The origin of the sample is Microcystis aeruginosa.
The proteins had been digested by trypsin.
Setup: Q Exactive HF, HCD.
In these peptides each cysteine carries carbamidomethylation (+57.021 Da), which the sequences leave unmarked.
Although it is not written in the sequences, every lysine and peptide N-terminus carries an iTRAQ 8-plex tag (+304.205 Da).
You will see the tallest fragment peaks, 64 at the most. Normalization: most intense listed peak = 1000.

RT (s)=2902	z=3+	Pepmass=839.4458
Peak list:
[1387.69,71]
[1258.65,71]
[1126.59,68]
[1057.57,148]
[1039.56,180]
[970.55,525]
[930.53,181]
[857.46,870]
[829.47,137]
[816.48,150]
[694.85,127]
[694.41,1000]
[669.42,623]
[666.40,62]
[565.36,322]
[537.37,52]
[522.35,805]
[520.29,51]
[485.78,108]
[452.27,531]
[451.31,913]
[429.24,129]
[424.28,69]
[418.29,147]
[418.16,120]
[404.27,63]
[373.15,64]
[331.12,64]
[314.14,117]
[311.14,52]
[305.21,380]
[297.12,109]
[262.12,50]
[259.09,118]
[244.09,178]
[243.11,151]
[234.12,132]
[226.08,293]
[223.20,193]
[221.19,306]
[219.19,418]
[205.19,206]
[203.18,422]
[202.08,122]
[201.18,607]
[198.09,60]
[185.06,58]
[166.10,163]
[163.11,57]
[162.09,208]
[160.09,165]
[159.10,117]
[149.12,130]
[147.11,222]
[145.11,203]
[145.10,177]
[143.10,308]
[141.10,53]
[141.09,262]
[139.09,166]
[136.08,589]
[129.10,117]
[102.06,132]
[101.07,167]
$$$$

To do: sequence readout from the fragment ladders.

The precursor is at m/z 839.4458, its charge is 3+, and its neutral mass is 2515.316 Da.

The y series goes from the C-terminus, and its starting value is water plus a proton (19.018):
y1 451.31: +432.29 = K(+304.21)
y2 522.35: +71.04 = A
y3 669.42: +147.07 = F
y4 816.48: +147.06 = F
y5 930.53: +114.05 = N
How far from the last y ion to MH+? 1585.79 = an unread stretch

Reading from the N-terminal end, the b series starts at a proton (1.007):
b2 565.36: +564.35 = possibly F + L/I, after taking off the terminal +304.21 (order not shown)
b3 694.41: +129.05 = E
b4 857.46: +163.05 = Y
b5 970.55: +113.09 = L/I
b6 1057.57: +87.02 = S
b8 1258.65: +201.08 = possibly N + S (order not shown)
b9 1387.69: +129.04 = E

Given the precursor mass, the b ion at 1387.69 and the y ion at 930.53 break bonds that are 199.11 apart: possibly A + Q (order not shown)

These steps get as far as <564.35>EYLS<201.08>E<199.11>NFFAK, leaving the gaps open. Each L may be isoleucine.

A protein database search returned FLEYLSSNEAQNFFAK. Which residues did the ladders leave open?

[iTRAQ8plex]-FL weighs 564.358, for the gap of 564.35.
SN weighs 201.075, for the gap of 201.08.
AQ weighs 199.096, for the gap of 199.11.
Whole peptide: calculated 2515.321 Da, measured 2515.316.

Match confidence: 0.99
Ions assigned:
* 101.07 = Imm-Q
* 102.06 = Imm-E
* 136.08 = Imm-Y
* 202.08 = internal SN
* 226.08 = internal NE-H2O
* 234.12 = internal NF-CO
* 243.11 = internal QN
* 244.09 = internal NE
* 262.12 = internal NF
* 305.21 = intact tag
* 314.14 = internal AQN
* 331.12 = internal SNE
* 424.28 = a1
* 451.31 = y1
* 522.35 = y2
* 537.37 = a2
* 565.36 = b2
* 666.40 = a3
* 669.42 = y3
* 694.41 = b3
* 816.48 = y4
* 829.47 = a4
* 857.46 = b4
* 930.53 = y5
* 970.55 = b5
* 1039.56 = b6-H2O
* 1057.57 = b6
* 1126.59 = b7-H2O
* 1258.65 = b8
* 1387.69 = b9